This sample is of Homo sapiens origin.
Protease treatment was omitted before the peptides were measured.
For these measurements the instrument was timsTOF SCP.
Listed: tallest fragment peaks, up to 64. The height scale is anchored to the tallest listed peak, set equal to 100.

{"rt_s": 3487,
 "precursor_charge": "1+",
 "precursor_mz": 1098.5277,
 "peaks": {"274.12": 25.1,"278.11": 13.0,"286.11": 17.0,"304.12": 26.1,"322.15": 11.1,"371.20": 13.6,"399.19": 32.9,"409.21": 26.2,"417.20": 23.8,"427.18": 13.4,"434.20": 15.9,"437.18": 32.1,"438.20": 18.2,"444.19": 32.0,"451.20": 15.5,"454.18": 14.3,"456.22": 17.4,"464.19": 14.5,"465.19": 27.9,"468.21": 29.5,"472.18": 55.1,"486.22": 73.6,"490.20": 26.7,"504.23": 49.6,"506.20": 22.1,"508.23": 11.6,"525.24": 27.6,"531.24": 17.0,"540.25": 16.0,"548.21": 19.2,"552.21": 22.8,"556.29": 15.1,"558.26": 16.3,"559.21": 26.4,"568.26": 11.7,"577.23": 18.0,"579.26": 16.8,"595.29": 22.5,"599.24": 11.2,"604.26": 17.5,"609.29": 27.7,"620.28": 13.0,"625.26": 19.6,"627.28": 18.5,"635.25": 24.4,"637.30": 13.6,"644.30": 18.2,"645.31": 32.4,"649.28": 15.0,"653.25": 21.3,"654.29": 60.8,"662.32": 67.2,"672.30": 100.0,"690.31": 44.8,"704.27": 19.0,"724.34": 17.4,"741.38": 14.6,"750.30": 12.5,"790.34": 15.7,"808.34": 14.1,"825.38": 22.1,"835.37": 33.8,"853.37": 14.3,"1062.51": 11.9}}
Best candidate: SLSESWYNL
Match confidence: very strong
Mods: none
Formula: C50H71N11O17
Calculated monoisotopic mass: 1097.5029 Da
Precursor neutral mass: 1097.520 Da
Residues the ladder does not order: S1-E4, N8-L9
Assignments:
672.30  b6-H2O
486.22  b5-H2O
662.32  a6
504.23  b5
690.31  b6
835.37  b7-H2O
399.19  b4-H2O
437.18  int. SWY
490.20  int. SESW
409.21  y3
304.12  int. SES
417.20  b4
595.29  y4
825.38  a7
286.11  int. SES-H2O
464.19  int. WYN
853.37  b7